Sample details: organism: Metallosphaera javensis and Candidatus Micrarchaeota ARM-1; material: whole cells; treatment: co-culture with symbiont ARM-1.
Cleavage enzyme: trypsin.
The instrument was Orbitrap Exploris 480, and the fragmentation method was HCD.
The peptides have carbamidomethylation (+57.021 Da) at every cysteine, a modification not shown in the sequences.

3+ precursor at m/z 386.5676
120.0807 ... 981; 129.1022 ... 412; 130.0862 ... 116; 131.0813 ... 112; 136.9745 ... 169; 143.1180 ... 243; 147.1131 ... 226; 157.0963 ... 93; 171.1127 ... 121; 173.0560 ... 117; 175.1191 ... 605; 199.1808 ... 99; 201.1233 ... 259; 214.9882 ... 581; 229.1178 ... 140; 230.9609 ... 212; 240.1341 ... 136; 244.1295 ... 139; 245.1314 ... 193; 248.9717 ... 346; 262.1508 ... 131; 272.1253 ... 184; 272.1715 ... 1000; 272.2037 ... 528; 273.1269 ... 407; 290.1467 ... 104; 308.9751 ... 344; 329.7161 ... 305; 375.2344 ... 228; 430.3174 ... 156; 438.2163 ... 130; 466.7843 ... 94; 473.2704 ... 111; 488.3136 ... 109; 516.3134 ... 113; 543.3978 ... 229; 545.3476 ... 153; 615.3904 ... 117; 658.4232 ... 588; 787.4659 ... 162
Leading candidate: IEKELGLLSR
Confidence in the match: almost certain, 99%
Molecular formula: C51H92N14O16
Calculated monoisotopic mass: 1156.6816 Da
Intensity explained: 20%
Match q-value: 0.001
Peak annotations:
120.0807 ... 981 ?; 129.1022 ... 412 ?; 130.0862 ... 116 ?; 131.0813 ... 112 ?; 136.9745 ... 169 ?; 143.1180 ... 243 ?; 147.1131 ... 226 ?; 157.0963 ... 93 ?; 171.1127 ... 121 ?; 173.0560 ... 117 ?; 175.1191 ... 605 y1; 199.1808 ... 99 ?; 201.1233 ... 259 ?; 214.9882 ... 581 ?; 229.1178 ... 140 ?; 230.9609 ... 212 ?; 240.1341 ... 136 ?; 244.1295 ... 139 ?; 245.1314 ... 193 ?; 248.9717 ... 346 ?; 262.1508 ... 131 y2; 272.1253 ... 184 ?; 272.1715 ... 1000 ?; 272.2037 ... 528 ?; 273.1269 ... 407 ?; 290.1467 ... 104 ?; 308.9751 ... 344 ?; 329.7161 ... 305 y6(2+); 375.2344 ... 228 y3; 430.3174 ... 156 ?; 438.2163 ... 130 ?; 466.7843 ... 94 ?; 473.2704 ... 111 ?; 488.3136 ... 109 y4; 516.3134 ... 113 ?; 543.3978 ... 229 ?; 545.3476 ... 153 ?; 615.3904 ... 117 ?; 658.4232 ... 588 y6; 787.4659 ... 162 y7